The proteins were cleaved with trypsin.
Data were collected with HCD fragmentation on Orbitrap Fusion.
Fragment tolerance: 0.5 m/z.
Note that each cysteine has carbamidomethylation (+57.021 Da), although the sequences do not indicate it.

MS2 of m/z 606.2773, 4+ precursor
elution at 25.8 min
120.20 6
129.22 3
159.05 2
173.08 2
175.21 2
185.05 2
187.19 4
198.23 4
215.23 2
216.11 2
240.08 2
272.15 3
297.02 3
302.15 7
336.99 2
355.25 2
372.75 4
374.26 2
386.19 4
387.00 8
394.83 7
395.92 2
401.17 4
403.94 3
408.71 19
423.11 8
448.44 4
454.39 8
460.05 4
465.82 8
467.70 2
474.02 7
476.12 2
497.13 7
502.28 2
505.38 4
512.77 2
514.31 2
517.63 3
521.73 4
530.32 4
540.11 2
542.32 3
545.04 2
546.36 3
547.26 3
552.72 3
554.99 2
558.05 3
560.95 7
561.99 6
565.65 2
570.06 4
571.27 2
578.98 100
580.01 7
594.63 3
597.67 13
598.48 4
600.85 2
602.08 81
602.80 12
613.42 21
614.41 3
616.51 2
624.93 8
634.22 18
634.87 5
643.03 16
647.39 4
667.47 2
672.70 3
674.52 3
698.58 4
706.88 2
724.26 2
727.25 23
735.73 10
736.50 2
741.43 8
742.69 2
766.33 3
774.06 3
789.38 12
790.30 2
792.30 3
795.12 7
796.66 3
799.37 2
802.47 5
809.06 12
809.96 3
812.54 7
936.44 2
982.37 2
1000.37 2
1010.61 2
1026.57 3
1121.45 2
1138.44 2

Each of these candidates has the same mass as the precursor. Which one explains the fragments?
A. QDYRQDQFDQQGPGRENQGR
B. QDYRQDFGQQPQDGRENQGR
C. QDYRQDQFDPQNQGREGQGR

Answer: B
Totals of matched b and y ions: 13 for A, 21 for B and 12 for C.

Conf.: near certain
Fragment assignments: 408.71 = y(7)²⁺, 578.98 = y(10)²⁺, 643.03 = y(11)²⁺, 735.73 = y(13)²⁺, 809.06 = y(14)²⁺, 727.25 = y(18)³⁺, 789.38 = b(6)-NH3, 216.11 = a(2), 602.08 = prec-H2O⁴⁺, 120.20 = imm. F, 790.30 = b(6)-NH3 iso1